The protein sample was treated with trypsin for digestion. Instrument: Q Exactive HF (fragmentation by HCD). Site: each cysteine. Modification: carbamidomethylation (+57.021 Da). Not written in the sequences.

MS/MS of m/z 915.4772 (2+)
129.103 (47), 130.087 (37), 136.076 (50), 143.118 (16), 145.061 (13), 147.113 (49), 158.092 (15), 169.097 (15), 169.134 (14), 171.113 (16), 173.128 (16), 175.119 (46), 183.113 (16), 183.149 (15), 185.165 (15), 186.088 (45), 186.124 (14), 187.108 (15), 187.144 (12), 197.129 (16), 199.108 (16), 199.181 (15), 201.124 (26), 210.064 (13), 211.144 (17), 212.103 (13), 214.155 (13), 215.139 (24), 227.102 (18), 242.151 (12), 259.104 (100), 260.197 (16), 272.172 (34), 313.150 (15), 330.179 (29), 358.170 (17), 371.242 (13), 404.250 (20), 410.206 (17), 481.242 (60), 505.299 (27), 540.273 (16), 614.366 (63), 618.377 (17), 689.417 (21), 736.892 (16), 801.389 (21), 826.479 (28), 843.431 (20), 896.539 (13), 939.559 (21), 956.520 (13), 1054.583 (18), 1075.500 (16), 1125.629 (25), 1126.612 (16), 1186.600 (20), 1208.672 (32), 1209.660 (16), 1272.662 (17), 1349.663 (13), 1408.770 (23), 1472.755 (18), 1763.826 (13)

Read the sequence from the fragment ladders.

Neutral mass 1828.940 Da (precursor m/z 915.4772, 2+).

For the y series, read from the C-terminus and start from water plus a proton (19.018):
y1 147.113: +128.095 = K
y2 260.197: +113.084 = L/I
y4 404.250: +144.053 = possibly G + S
y5 505.299: +101.049 = T
y6 618.377: +113.078 = L/I
y7 689.417: +71.040 = A
y8 826.479: +137.062 = H
y9 939.559: +113.080 = L/I
y10 1054.583: +115.024 = D
y11 1125.629: +71.046 = A
y12 1272.662: +147.033 = M(+15.99)
MH+ exceeds the last y ion by 557.29, corresponding to a gap (residues unknown)

Series: b; read from: N-terminus; start: a proton (1.007):
b2 145.061: +144.054 = possibly G + S
b3 259.104: +114.043 = N
b4 358.170: +99.066 = V

b 358.170 plus y 1272.662 differs from the neutral mass plus two protons by 200.12 = possibly L/I + S, or T + V

Together the steps give (144.054 Da)NV(200.12 Da)M[Oxidation]ADLHALT(144.053 Da)LK, with each open stretch written as its mass. I and L are not distinguished.

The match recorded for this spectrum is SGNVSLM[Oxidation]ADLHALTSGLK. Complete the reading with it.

Gap 144.054 -> SG (144.053)
Gap 200.12 -> SL (200.116)
Gap 144.053 -> SG (144.053)
Peptide mass: 1828.935 Da (calculated).

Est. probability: 0.99
Assigned peaks: [(147.113, "y1 +K"), (260.197, "y2 +L"), (404.250, "y4 +SG"), (505.299, "y5 +T"), (618.377, "y6 +L"), (689.417, "y7 +A"), (826.479, "y8 +H"), (939.559, "y9 +L"), (1054.583, "y10 +D"), (1125.629, "y11 +A"), (1272.662, "y12 +M[Oxidation]"), (1472.755, "y14 +SL"), (736.892, "y14++"), (145.061, "b2 +SG"), (259.104, "b3 +N"), (358.170, "b4 +V"), (129.103, "y1-H2O"), (130.087, "y1-NH3"), (1408.770, "y14-CH4SO"), (540.273, "b6-H2O"), (330.179, "a4")]